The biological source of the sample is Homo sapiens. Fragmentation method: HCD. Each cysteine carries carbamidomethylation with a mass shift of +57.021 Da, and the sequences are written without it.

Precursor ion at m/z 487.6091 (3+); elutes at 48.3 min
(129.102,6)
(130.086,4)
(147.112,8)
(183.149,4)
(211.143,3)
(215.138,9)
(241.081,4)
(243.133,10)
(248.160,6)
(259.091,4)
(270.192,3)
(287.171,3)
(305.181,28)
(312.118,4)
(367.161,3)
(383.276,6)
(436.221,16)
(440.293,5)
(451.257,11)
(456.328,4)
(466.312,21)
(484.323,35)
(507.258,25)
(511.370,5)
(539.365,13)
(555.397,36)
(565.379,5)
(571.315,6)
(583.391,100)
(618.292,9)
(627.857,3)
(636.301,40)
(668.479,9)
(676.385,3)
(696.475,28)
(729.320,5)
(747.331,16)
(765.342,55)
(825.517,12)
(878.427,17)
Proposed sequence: RILTVLEEAMGTK
Est. probability: 99%
Runners-up: none close
Molecular formula: C63H113N17O20S | Precursor error: -0.9 ppm | Bonds covered: 11 of 12 | Protein: Ethanolamine-phosphate phospho-lyase (ETNPPL, Q8TBG4) | Residues: 431-443
Assigned peaks:
y1-H2O 129.102
y1-NH3 130.086
y1 147.112
int LT 215.138
int EE-H2O 241.081
int LE 243.133
y2 248.160
int EE 259.091
b2 270.192
y3-H2O 287.171
y3 305.181
b3 383.276
y4 436.221
a4 456.328
b4-H2O 466.312
b4 484.323
y5 507.258
a5 555.397
b5-H2O 565.379
b5 583.391
y6-H2O 618.292
y6 636.301
a6 668.479
b6 696.475
y7-H2O 747.331
y7 765.342
b7 825.517
y8 878.427